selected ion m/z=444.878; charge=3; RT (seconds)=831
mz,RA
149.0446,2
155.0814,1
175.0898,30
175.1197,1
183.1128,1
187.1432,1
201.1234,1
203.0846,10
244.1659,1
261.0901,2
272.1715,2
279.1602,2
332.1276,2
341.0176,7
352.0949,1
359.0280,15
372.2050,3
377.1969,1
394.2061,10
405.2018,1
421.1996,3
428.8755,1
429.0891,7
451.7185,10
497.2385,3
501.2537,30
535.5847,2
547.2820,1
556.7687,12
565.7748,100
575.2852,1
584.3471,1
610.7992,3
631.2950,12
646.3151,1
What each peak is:
  175.1197 y1 +R
  272.1715 y2 +P
  279.1602 y4 2+ +ER
  394.2061 y6 2+ +TE
  451.7185 y7 2+ +D
  501.2537 y8 2+ +V
  565.7748 y9 2+ +E
  631.2950 y10 2+ +M
  421.1996 y10 3+
  203.0846 b2 +AM
  332.1276 b3 +E
  556.7687 y9-H2O 2+
  175.0898 a2
  261.0901 int(ME)
Interpretation: AMEVDTEERPR (0.99)
Modifications: none; Chemical formula: C53H89N17O21S; Explained intensity: 79%; Cleavages seen: 8 of 10; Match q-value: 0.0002; Stretches of unproven order: T6-E7, E8-R9

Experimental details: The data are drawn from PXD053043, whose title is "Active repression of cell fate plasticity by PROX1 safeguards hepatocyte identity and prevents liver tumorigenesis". Sample species: Mus musculus. Sample conditions: strain: C57BL/6N; extract: nuclear lysate immunoprecipitation. Digested with trypsin. Mass spectrometer: Orbitrap Exploris 480. Fragmentation method: HCD.